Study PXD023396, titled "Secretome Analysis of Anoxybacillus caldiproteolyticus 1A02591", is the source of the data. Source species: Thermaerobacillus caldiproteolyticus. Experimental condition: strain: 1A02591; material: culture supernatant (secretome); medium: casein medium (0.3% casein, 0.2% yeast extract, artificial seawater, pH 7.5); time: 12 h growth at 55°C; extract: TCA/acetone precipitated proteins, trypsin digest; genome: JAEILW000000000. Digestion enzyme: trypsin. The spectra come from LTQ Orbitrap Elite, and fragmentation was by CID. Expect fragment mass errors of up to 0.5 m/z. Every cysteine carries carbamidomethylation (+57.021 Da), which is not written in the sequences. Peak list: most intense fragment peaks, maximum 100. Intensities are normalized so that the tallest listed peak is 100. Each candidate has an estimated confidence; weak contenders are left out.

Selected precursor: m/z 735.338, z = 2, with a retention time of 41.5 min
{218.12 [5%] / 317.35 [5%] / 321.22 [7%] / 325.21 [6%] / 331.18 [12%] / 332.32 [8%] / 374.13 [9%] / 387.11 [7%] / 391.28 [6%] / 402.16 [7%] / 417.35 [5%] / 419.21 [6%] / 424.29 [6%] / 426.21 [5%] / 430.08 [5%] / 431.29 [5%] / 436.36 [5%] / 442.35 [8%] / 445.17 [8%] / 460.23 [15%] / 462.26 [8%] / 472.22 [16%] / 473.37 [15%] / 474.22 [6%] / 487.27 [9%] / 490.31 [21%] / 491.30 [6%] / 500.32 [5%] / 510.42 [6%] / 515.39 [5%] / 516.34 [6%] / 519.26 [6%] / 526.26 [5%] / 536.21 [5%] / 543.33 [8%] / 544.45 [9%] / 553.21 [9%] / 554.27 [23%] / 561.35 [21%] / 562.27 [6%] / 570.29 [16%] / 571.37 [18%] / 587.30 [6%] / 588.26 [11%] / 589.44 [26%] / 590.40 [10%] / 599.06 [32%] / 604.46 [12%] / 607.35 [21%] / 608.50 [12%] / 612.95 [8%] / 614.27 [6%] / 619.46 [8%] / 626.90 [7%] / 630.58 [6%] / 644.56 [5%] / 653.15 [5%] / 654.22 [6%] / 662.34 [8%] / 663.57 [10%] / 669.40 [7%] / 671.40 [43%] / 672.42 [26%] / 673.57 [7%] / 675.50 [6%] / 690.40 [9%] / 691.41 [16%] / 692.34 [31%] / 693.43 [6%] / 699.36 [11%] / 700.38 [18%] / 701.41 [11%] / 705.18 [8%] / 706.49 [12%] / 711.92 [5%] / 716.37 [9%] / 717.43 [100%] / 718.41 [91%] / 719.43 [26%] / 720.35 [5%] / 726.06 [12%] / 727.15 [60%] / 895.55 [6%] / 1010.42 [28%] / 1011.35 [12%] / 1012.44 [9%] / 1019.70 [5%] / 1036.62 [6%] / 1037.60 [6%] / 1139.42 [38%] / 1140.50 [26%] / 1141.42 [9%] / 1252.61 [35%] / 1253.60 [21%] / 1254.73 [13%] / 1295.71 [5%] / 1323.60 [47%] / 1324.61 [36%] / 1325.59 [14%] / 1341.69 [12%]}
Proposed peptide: GSECGSRFEELAK
Confidence in the match: 0.99
Not ruled out: none
PTMs: only the fixed ones
Molecular formula: C60H96N18O23S
Theoretical neutral mass: 1468.6616 Da
Matched intensity: 31%
Cleavages seen: 9 of 12
Source protein: Probable endonuclease 4 (nfo, A0A7W0BXE7)
Neutral mass: 1468.661 Da
Order not fixed by the main ion series: G1-S2, S6-F8
Fragment assignments:
218.12 y2
331.18 y3
442.35 y4-H2O
460.23 y4
490.31 y8++
570.29 b10++
571.37 y5-H2O
589.44 y5
590.40 y5 13C
599.06 y10++
662.34 b12++
663.57 y11++
716.37 b7-H2O
1010.42 b9
1011.35 b9 13C
1036.62 y9
1139.42 b10
1140.50 b10 13C
1252.61 b11
1253.60 b11 13C
1323.60 b12
1324.61 b12 13C